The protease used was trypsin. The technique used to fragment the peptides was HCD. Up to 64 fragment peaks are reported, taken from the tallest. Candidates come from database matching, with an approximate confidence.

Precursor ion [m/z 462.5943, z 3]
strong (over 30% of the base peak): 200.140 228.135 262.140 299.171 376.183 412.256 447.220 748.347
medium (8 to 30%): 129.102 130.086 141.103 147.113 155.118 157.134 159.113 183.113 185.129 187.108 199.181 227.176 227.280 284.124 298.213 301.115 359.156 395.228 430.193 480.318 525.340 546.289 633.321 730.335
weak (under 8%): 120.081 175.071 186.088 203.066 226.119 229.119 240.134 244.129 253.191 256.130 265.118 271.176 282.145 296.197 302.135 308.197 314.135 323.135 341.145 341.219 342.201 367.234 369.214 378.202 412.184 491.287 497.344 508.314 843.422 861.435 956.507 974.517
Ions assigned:
y1 +K 147.113
y2 +D 262.140
y3 +N 376.183
y4 +A 447.220
y5 +V 546.289
y6 +S 633.321
y7 +D 748.347
y8 +L 861.435
y9 +L 974.517
b2 +NL 228.135
b3 +A 299.171
b4 +L 412.256
b5 +L 525.340
y1-H2O 129.102
y1-NH3 130.086
y2-H2O 244.129
y3-NH3 359.156
y4-NH3 430.193
y7-H2O 730.335
y8-H2O 843.422
y9-H2O 956.507
b3-NH3 282.145
b4-NH3 395.228
b5-NH3 508.314
a2 200.140
a3 271.176
a5 497.344
int(LA-CO) 157.134
int(SV-CO) 159.113
int(DS-CO) 175.071
int(LA) 185.129
int(AN) 186.088
int(SV) 187.108
int(LL-CO) 199.181
int(DS) 203.066
int(LL) 227.176
int(LD) 229.119
int(DSV-H2O) 284.124
int(LAL) 298.213
int(AND) 301.115
int(DSV) 302.135
int(LLD) 342.201
Peptide: NLALLLDSVANDK, almost certain
Mods: none
Calculated mass: 1384.7562 Da
Mass error: +3.5 ppm
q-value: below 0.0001
Residues the ladder does not order: N1-L2